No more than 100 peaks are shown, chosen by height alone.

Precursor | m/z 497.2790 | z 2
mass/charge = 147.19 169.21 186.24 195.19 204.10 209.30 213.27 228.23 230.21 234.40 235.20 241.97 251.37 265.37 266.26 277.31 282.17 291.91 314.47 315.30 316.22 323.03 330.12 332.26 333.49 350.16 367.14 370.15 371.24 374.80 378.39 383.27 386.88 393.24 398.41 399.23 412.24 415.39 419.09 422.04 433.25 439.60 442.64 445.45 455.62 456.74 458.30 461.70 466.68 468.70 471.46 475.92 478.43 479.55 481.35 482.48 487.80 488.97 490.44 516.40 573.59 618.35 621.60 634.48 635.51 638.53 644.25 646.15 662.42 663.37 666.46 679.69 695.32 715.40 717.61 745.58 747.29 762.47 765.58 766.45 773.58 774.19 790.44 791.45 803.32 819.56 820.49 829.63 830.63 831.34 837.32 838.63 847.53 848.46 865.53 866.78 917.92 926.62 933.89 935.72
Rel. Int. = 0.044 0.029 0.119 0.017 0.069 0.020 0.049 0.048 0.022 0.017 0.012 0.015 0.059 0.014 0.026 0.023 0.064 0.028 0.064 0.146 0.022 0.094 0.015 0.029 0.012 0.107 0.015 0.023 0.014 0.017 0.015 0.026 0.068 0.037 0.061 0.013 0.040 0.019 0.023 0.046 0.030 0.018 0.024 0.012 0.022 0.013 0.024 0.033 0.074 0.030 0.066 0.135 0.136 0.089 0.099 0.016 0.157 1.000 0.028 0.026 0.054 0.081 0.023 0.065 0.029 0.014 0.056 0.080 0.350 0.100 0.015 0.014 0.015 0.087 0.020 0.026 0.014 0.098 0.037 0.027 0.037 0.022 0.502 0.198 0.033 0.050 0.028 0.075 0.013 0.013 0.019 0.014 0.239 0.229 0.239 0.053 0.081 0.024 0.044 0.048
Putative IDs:
1) RAAVTYQGK: 0.99
Calculated mass: 992.5403 Da; Backbone bonds with an ion: 5 of 8; Protein: RlpA-like protein double-psi beta-barrel domain-containing protein (M408DRAFT_59785, A0A0C3BBF7); Organism: Serendipita vermifera; Observed mass: 992.543 Da
Matched peaks: b7 (790.44) | b6 (662.42) | b8 (847.53) | b7 13C (791.45) | y3-NH3 (315.30) | y2-H2O (186.24) | b6 13C (663.37) | b5-H2O (481.35) | a7 (762.47) | y2 (204.10) | b3-NH3 (282.17) | b4 (398.41) | b2 (228.23) | y1 (147.19) | y3 (332.26) | b5-H2O 13C (482.48) | b4 13C (399.23)

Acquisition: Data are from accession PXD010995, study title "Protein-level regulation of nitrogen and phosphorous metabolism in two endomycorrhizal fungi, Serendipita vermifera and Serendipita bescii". The sample derives from Serendipita vermifera MAFF 305830. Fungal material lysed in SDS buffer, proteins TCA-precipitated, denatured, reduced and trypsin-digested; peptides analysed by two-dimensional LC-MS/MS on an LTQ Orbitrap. Recorded for this sample: method: 2D LC-MS/MS, LTQ Orbitrap. Digestion protease: trypsin. Fragments were measured at unit resolution, so match them within 0.5 m/z.